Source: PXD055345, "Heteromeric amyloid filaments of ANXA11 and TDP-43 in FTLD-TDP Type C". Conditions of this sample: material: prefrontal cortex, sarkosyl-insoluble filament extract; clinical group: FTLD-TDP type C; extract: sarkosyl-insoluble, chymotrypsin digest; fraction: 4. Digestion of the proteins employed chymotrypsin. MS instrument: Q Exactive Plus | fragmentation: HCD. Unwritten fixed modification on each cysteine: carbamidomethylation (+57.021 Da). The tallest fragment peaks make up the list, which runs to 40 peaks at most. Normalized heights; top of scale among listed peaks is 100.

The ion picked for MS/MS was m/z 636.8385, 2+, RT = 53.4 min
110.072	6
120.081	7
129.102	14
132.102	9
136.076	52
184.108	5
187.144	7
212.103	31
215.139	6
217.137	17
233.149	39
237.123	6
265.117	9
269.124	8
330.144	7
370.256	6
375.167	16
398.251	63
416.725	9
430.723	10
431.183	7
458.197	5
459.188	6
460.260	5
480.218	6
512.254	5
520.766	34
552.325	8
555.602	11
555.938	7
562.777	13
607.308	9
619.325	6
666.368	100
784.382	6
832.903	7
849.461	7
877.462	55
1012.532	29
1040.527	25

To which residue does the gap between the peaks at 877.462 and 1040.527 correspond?
Taking the difference yields 163.065, in agreement with tyrosine (Y), residue mass 163.063.

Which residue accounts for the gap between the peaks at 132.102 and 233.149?
The interval measures 101.047 and matches threonine (T), residue mass 101.048.

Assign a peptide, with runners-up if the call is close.
RIQPGNPNYTL (high)

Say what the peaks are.
* 132.102 = y1
* 136.076 = immonium Y
* 184.108 = int(NP-CO)
* 212.103 = int(NP)
* 215.139 = y2-H2O
* 233.149 = y2
* 237.123 = int(YT-CO)
* 265.117 = int(YT)
* 269.124 = int(PGN)
* 370.256 = a3
* 375.167 = int(PNY)
* 398.251 = b3
* 430.723 = b8-NH3^2
* 480.218 = int(PGNPN)
* 512.254 = b9-NH3^2
* 520.766 = b9^2
* 552.325 = b5
* 562.777 = b10-NH3^2
* 607.308 = y5
* 666.368 = b6
* 877.462 = b8
* 1012.532 = a9
* 1040.527 = b9

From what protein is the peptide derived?
AP-2 complex subunit beta (AP2B1, P63010), residues 904 to 914.

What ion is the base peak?
At m/z 666.368: b6, corresponding to the first 6 residues (RIQPGN), charge 1+.

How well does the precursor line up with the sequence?
The expected m/z is 636.8384, making the error +0.2 ppm.